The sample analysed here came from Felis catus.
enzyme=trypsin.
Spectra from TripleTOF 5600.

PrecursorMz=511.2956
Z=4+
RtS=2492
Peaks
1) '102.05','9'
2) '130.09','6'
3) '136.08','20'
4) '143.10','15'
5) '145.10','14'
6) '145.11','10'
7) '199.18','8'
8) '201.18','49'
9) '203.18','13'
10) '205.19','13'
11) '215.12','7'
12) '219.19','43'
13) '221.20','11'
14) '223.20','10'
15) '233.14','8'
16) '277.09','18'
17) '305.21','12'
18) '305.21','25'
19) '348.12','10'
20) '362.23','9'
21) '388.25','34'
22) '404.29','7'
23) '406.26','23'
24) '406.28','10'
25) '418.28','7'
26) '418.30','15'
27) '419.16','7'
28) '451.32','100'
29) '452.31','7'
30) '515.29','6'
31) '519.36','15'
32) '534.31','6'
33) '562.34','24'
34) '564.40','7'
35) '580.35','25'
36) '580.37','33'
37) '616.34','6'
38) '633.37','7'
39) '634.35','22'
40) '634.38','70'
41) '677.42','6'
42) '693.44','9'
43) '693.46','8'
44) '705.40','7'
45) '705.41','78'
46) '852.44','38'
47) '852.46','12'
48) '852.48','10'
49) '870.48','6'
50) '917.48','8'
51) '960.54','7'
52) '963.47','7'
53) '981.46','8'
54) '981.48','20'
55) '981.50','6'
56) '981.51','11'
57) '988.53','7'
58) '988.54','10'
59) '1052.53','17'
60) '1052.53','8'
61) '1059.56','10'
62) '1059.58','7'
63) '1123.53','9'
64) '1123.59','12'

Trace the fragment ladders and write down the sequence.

Taking the precursor at m/z 511.2956 with its charge of 4+, we get a neutral mass of 2041.153 Da.

From a start of water plus a proton (19.018), the y ions read from the C-terminal end:
y1 451.32: +432.30 = K(+304.21)
y2 580.37: +129.05 = E
y3 693.44: +113.07 = L/I
The gap from the last y ion to the whole peptide (MH+) is 1348.72, which corresponds to a stretch that the mass alone does not identify

The b series is read from the N-terminus and starts from a proton (1.007):
b1 406.26: +405.25 = T with the terminal +304.21
b3 634.38: +228.12 = maybe D + L/I, or E + V; order not shown
b4 705.41: +71.03 = A
b5 852.44: +147.03 = M(+15.99)
b6 981.50: +129.06 = E
b7 1052.53: +71.03 = A

Between the cleavages of b 1052.53 and y 693.44, by the precursor mass: 297.20 = a stretch that the mass alone does not identify

These steps get as far as [iTRAQ8plex]-T<228.12>AM[Oxidation]EA<297.20>LEK[iTRAQ8plex], leaving the gaps open. L is written for L/I.

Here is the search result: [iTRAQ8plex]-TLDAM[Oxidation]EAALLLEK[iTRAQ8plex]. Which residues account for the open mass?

228.12: LD, 228.111 by calculation
297.20: ALL, 297.205 by calculation
Peptide mass: 2041.159 Da (calculated).

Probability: 0.99
Peak annotations:
102.05: imm(E)
305.21: cleaved tag
348.12: internal-AM[Oxidation]E
406.26: b1
451.32: y1
562.34: y2-H2O
580.37: y2
634.38: b3
677.42: a4
693.44: y3
705.41: b4
852.44: b5
963.47: b6-H2O
981.50: b6
988.53: b7-CH4SO
1052.53: b7
1059.56: b8-CH4SO